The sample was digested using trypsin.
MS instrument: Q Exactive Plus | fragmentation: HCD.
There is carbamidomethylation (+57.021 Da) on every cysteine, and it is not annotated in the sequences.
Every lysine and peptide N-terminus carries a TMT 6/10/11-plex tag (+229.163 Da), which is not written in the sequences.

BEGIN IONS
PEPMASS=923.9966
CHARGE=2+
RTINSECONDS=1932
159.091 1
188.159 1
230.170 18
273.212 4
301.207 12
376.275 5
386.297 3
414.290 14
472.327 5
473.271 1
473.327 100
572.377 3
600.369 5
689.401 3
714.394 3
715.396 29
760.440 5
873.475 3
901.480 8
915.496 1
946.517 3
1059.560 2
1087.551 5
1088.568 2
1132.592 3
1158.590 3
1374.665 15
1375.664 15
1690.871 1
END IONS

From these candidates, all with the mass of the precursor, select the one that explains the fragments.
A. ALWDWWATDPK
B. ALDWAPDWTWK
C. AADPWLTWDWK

A, i.e. ALWDWWATDPK.

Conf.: confident, 99%
Peak labels: 159.091 -> immonium W, 230.170 -> cleaved tag, 273.212 -> a1, 301.207 -> b1, 376.275 -> y1, 386.297 -> a2, 414.290 -> b2, 473.327 -> y2, 572.377 -> a3, 600.369 -> b3, 689.401 -> y4, 715.396 -> b4, 760.440 -> y5, 873.475 -> a5, 901.480 -> b5, 946.517 -> y6, 1059.560 -> a6, 1087.551 -> b6, 1132.592 -> y7, 1158.590 -> b7, 1374.665 -> b9, 1375.664 -> b9 13C